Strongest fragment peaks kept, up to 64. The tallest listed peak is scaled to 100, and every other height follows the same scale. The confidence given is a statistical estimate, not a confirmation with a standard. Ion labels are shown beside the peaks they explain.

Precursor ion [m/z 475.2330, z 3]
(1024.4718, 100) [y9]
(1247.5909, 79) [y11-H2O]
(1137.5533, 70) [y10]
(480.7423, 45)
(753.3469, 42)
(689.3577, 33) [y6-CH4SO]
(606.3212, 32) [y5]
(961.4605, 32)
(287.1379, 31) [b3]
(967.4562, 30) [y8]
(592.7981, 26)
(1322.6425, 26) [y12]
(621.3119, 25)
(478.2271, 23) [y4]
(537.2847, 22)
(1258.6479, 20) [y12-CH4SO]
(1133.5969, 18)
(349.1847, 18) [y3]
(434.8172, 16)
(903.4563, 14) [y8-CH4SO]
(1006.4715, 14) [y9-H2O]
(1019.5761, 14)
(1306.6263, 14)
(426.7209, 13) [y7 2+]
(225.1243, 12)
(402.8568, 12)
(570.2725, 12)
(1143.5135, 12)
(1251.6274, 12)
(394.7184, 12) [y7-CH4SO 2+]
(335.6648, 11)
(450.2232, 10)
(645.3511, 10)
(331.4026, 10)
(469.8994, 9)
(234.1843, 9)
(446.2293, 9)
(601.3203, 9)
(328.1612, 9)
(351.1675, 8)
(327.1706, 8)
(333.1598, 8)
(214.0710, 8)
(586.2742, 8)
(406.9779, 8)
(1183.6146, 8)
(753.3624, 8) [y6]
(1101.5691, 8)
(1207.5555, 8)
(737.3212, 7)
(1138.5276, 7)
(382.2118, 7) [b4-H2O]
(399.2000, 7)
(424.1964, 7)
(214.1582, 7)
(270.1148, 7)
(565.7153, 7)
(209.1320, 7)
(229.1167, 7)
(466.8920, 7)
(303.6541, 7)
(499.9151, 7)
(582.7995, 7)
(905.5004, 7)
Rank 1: TGQLGDVM[Oxidation]KESSR
Probability correct: 99%
Lower-ranked matches: n/a
Chemical formula: C56H98N18O23S
Calculated monoisotopic mass: 1422.6773 Da
Mass error: -0.1 ppm
Matched intensity: 48%
Cleavages seen: 9 of 12
Source protein: Lon protease homolog, mitochondrial (PIM1, P36775)
Location: 963-975

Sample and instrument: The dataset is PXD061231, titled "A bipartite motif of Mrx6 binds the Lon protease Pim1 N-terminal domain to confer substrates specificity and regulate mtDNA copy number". The sample material stems from Saccharomyces cerevisiae. Protein digestion was performed with trypsin. Mass spectrometer: impact II. Multiply charged fragments may be listed at their singly charged m/z, since the data were charge-deconvoluted.